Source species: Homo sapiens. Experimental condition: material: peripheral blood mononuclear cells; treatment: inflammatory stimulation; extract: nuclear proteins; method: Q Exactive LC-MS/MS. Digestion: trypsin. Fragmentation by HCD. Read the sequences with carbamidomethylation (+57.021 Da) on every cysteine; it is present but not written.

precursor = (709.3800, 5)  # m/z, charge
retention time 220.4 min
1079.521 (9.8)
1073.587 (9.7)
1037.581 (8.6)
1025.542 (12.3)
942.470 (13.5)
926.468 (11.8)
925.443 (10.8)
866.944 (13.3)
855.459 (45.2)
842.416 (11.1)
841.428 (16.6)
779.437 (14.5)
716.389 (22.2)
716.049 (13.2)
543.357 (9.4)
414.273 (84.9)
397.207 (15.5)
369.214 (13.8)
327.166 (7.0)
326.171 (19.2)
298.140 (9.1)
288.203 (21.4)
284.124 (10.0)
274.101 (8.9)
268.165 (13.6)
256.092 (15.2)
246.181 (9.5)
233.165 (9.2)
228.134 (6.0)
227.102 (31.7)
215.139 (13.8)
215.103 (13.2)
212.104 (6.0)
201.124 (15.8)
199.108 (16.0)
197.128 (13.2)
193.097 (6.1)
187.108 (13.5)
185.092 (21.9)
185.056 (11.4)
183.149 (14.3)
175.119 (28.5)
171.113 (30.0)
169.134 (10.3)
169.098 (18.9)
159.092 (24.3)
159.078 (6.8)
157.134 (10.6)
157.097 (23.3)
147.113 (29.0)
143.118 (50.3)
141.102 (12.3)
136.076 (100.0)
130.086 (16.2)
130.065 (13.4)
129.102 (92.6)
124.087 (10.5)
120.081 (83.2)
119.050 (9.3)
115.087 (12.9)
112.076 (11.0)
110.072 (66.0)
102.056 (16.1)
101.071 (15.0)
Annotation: 147.113 = y1 | 246.181 = y2 | 414.273 = y4 | 779.437 = y7 | 1073.587 = y20 2+ | 716.049 = y20 3+ | 185.092 = b2 | 855.459 = b9 | 129.102 = y1-H2O | 130.086 = y1-NH3 | 327.166 = b7-H2O 2+ | 157.097 = a2 | 256.092 = DSA-H2O internal | 268.165 = PAV internal | 274.101 = DSA internal | 284.124 = DPA internal | 298.140 = APE internal | 326.171 = PEV internal | 369.214 = PSLA internal | 397.207 = APEV internal | 102.056 = E immonium | 110.072 = H immonium | 716.389 = y20 3+ isotope
Top candidate: SPSSKPSLAVAVDSAPEVAVKEDLETGVHLDPAVK
ID confidence: 60%
Measured neutral mass: 3541.864 Da